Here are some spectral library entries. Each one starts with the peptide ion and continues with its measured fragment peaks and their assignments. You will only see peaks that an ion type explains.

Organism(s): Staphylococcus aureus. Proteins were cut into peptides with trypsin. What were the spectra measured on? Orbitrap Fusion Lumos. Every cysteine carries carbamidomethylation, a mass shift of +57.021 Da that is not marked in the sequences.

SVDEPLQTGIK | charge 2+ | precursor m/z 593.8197
129.102: 6 (y1-18)
130.086: 2 (y1-17)
147.112: 3 (y1)
159.112: 66 (a2)
187.107: 17 (b2)
217.081: 5 (int(DE-28))
245.076: 7 (int(DE))
302.134: 11 (b3)
317.218: 4 (y3)
339.203: 6 (int(PLQ))
418.265: 8 (y4)
440.248: 3 (int(PLQT))
546.329: 6 (y5)
756.461: 100 (y7)
867.502: 6 (y8-18)
885.504: 9 (y8)
1000.528: 91 (y9)
ID confidence: 99%

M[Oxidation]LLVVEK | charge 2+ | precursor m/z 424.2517
129.102: 44 (y1-18)
130.086: 26 (y1-17)
147.112: 49 (y1)
213.159: 29 (int(LV))
233.132: 100 (a2)
258.144: 66 (y2-18)
261.126: 31 (b2)
276.155: 64 (y2)
374.212: 45 (b3)
375.225: 73 (y3)
392.253: 38 (precursor-64(2+))
474.291: 68 (y4)
508.353: 36 (b5-64)
587.378: 85 (y5)
ID confidence: 99%

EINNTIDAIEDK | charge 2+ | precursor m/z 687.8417
129.102: 9 (y1-18)
215.139: 95 (a2)
225.122: 19 (b2-18)
229.093: 16 (int(NN))
243.135: 14 (b2)
262.139: 27 (y2)
300.154: 9 (int(IDA))
339.167: 11 (b3-18)
357.176: 9 (b3)
373.172: 28 (y3-18)
391.181: 27 (y3)
401.201: 8 (int(TIDA))
504.266: 23 (y4)
554.254: 14 (b5-18)
575.304: 36 (y5)
690.331: 100 (y6)
803.414: 61 (y7)
886.448: 11 (y8-18)
904.460: 50 (y8)
1001.480: 14 (y9-17)
1115.522: 27 (y10-17)
1132.548: 77 (y10)
ID confidence: 99%

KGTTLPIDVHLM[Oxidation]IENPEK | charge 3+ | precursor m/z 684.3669
110.071: 15 (imm(H))
129.102: 33 (y1-18)
147.112: 18 (y1)
237.132: 10 (int(VH))
326.171: 13 (int(PID))
373.208: 31 (y3)
483.292: 11 (b5-18)
487.251: 11 (y4)
501.304: 19 (b5)
616.300: 10 (y5)
808.445: 14 (b8-18)
812.415: 19 (y7-64)
826.464: 54 (b8)
832.432: 11 (y14(2+))
876.413: 21 (y7)
925.519: 57 (b9)
989.499: 39 (y8)
1062.587: 29 (b10)
1126.566: 38 (y9)
1225.633: 44 (y10)
1322.712: 24 (b12)
1435.798: 14 (b13)
1486.780: 53 (y13-64)
1550.782: 100 (y13)
1564.838: 21 (b14)
1660.864: 15 (b15-18)
1678.877: 40 (b15)
2051.084: 91 (precursor)
ID confidence: 99%